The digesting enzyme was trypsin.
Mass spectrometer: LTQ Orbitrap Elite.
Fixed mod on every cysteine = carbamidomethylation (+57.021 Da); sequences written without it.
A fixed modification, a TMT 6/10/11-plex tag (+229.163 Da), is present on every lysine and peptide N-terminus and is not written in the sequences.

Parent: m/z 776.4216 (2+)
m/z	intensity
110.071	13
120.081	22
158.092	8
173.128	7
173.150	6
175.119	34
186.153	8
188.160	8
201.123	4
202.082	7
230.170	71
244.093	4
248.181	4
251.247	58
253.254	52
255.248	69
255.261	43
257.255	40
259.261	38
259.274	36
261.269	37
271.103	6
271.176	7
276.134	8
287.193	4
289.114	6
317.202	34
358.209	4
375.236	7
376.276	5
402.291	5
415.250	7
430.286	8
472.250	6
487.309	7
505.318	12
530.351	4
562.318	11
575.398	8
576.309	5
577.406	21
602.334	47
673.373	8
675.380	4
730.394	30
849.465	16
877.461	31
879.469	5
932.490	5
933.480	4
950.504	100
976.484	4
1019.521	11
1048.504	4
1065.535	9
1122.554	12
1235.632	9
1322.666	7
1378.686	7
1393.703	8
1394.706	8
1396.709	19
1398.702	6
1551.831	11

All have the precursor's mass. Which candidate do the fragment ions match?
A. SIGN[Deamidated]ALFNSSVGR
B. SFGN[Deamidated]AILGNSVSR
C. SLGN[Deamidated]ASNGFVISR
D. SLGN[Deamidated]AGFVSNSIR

It's D: SLGN[Deamidated]AGFVSNSIR. Compare the matched b and y ions: 11 for A, 3 for B, 12 for C and 16 for D.

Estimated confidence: 99%
Peak identities: 950.504 y9; 230.170 intact tag; 602.334 b4; 175.119 y1; 317.202 b1; 877.461 b7; 730.394 b6; 120.081 imm. F; 849.465 a7; 1122.554 y11; 1551.831 p; 1065.535 y10; 1235.632 y12; 276.134 internal AGF; 430.286 b2; 158.092 y1-17; 673.373 b5; 487.309 b3; 375.236 y3; 271.176 y2-17; 472.250 y4-17; 289.114 internal SNS; 271.103 internal SNS-18; 402.291 a2; 932.490 y9-18; 576.309 y5; 879.469 y8; 244.093 internal GN[Deamidated]A; 358.209 y3-17; 933.480 y9-17; 1048.504 y10-17; 675.380 y6